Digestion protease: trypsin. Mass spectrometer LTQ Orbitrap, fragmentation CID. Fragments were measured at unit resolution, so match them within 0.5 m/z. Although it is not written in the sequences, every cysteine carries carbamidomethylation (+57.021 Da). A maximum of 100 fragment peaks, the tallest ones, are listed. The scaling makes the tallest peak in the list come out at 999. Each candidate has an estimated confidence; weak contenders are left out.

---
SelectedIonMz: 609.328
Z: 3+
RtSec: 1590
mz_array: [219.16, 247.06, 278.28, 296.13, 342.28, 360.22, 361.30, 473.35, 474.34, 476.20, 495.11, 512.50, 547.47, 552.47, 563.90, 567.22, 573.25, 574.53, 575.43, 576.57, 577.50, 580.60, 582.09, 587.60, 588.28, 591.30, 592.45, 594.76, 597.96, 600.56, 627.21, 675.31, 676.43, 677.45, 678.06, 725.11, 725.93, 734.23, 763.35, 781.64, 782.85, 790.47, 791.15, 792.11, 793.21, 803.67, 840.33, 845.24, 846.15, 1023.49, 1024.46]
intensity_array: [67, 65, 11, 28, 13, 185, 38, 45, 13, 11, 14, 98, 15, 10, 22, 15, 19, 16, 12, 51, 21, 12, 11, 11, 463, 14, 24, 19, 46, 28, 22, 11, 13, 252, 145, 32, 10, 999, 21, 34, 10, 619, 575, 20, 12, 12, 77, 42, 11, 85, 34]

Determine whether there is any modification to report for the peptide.
Yes, this peptide has oxidation on M1.

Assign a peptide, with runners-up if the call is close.
M(ox)VIITTKPYSEAELSK (confidence 99%)

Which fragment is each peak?
734.23: y13++ | 790.47: y14++ | 677.45: y12++ | 360.22: b3 | 512.50: y9++ | 1023.49: y9 | 219.16: a2 | 247.06: b2 | 473.35: b4 | 361.30: b3 13C | 1024.46: y9 13C | 781.64: y14-H2O++ | 725.11: y13-H2O++ | 627.21: y11++ | 763.35: y7 | 474.34: b4 13C